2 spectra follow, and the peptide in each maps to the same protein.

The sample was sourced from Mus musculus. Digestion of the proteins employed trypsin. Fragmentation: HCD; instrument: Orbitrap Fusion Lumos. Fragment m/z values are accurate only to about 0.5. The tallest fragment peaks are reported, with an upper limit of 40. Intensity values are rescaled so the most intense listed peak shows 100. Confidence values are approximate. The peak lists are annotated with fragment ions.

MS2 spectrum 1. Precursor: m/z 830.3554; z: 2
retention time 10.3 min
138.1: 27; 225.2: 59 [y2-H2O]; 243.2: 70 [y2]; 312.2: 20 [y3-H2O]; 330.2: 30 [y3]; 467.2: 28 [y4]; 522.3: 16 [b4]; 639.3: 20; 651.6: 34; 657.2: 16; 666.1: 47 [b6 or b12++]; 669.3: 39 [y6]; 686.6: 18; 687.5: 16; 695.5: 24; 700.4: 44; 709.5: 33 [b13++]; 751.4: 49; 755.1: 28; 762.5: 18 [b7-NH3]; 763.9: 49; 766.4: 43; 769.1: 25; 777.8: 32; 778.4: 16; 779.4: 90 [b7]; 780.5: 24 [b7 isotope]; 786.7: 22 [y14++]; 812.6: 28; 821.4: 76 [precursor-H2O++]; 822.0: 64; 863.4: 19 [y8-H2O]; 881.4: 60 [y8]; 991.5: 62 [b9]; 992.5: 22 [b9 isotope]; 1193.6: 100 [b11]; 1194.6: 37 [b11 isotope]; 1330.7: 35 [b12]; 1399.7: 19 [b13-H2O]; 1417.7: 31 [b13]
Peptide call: SYRDSGIPDSDHSHS (confident)

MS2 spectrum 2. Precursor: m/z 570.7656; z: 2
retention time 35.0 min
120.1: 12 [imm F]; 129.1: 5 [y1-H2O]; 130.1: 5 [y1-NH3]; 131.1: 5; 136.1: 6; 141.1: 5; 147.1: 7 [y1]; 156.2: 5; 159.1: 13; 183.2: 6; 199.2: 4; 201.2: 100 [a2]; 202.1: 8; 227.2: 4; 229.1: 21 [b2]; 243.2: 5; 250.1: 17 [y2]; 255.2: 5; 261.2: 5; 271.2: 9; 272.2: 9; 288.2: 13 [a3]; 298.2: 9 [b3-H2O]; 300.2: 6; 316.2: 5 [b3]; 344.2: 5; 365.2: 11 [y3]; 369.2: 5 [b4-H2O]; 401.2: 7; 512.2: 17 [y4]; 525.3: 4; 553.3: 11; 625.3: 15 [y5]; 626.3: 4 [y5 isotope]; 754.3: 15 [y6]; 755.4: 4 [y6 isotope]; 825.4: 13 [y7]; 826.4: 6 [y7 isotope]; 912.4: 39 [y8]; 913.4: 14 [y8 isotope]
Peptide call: DLSAELFDCK (confident)

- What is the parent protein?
  Leucine-rich repeat transmembrane protein FLRT3 (Flrt3, Q8BGT1).

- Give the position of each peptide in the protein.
  DLSAELFDCK (347-356), SYRDSGIPDSDHSHS (635-649).

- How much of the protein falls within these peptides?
  The covered part amounts to 25 of 649 residues (4%).